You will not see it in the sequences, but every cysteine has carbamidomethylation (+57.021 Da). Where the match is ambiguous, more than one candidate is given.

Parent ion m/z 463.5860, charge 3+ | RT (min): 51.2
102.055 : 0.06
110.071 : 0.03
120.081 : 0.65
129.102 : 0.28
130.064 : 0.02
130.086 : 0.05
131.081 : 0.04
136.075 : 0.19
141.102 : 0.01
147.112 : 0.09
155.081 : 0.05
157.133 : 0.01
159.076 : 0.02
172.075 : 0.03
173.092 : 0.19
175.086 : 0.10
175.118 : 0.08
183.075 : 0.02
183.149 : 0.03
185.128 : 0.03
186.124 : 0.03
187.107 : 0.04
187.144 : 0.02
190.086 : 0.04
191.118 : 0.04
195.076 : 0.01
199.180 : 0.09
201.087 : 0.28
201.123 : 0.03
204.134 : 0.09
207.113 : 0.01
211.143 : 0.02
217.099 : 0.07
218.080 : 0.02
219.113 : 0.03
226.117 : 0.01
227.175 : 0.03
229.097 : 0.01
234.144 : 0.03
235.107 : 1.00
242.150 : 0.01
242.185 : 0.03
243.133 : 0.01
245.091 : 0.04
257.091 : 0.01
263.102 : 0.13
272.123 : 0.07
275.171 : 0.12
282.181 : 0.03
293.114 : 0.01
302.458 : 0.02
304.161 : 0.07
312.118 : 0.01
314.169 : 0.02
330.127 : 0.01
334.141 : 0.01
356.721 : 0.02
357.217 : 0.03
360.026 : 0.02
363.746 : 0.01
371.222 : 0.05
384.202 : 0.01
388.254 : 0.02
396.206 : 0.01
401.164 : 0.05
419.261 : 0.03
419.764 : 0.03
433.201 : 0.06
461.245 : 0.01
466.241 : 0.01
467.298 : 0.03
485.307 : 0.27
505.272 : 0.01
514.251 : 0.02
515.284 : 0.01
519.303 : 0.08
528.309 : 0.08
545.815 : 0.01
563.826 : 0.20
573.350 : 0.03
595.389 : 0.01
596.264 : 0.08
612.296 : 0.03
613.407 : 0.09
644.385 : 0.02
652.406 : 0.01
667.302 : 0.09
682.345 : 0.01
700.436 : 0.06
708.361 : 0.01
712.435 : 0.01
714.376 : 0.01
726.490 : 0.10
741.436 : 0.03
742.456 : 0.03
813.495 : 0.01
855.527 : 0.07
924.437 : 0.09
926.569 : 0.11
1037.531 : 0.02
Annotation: immonium E 102.055, immonium F 120.081, y1-18 129.102, y1-17 130.086, y1 147.112, int. IA-28 157.133, int. AE-28 173.092, int. AE-18 183.075, int. PI-28 183.149, int. IA 185.128, y2-18 186.124, y2-17 187.107, int. FA-28 191.118, int. AE 201.087, y2 204.134, int. PI 211.143, int. FA 219.113, a2 235.107, int. IAG 242.150, int. LK 242.185, int. EL 243.133, b2-18 245.091, b2 263.102, int. AEA 272.123, y3 275.171, int. PIA 282.181, int. EAE-18 312.118, int. AEL 314.169, int. EAE 330.127, b3 334.141, y7^2+ 363.746, y4 388.254, int. AEAE 401.164, y8-18^2+ 419.261, y8-18^2+ 13C 419.764, y5 485.307, y10-18^2+ 519.303, y10^2+ 528.309, y11^2+ 563.826, y6 613.407, y7 726.490, y8 855.527, y9 926.569
Top candidate: DFAEAELKPIAGK (0.99)
Theoretical neutral mass: 1387.7347 Da
Precursor error: +1.0 ppm
Matched intensity: 70%
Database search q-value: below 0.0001
Protein match: Short-chain specific acyl-CoA dehydrogenase, mitochondrial (A0A7M6UVL9)
Neutral mass: 1387.736 Da
Residues the ladder does not order: D1-F2

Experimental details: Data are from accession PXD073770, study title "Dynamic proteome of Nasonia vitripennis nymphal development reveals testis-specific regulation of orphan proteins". Taxonomy: Nasonia vitripennis. Proteolysis was carried out with trypsin. Instrument used: Q Exactive HF.